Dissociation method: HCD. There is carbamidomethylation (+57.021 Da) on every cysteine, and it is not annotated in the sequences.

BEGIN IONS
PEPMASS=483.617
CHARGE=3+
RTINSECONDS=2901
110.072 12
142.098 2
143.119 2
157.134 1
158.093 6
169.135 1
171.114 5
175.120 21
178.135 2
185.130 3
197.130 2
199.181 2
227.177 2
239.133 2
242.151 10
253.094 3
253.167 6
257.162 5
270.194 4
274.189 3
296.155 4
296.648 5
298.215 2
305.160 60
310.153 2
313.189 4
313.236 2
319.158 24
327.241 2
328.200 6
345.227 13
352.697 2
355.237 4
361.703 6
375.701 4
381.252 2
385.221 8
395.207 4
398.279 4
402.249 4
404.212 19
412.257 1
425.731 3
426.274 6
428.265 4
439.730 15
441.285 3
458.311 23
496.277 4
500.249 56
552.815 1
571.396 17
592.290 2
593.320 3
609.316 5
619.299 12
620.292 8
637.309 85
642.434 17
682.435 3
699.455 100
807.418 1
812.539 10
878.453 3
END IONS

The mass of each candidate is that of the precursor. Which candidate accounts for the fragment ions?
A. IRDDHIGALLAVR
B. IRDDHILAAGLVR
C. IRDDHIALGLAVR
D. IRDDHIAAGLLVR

A, namely IRDDHIGALLAVR. For the b and y ions, the match counts are 20 for A, 10 for B, 14 for C and 10 for D.

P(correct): 99%
Peaks accounted for: 110.07 imm. H, 143.12 int. IG-CO, 157.13 int. AL-CO, 158.09 y1-NH3, 171.11 int. IG, 175.12 y1, 185.13 int. AL, 199.18 int. LL-CO, 227.18 int. LL, 242.15 int. IGA, 253.09 int. DH, 253.17 b2-NH3, 257.16 y2-NH3, 270.19 b2, 274.19 y2, 298.22 int. ALL, 310.15 b5-H2O++, 319.16 b5++, 328.20 y3-NH3, 345.23 y3, 355.24 int. IGAL, 375.70 b6++, 385.22 b3, 395.21 b7-H2O++, 404.21 b7++, 439.73 b8++, 441.29 y4-NH3, 458.31 y4, 496.28 b9++, 500.25 b4, 552.82 b10++, 571.40 y5, 609.32 a5, 619.30 b5-H2O, 637.31 b5, 642.43 y6, 682.44 y7-NH3, 699.46 y7, 807.42 b7, 812.54 y8, 878.45 b8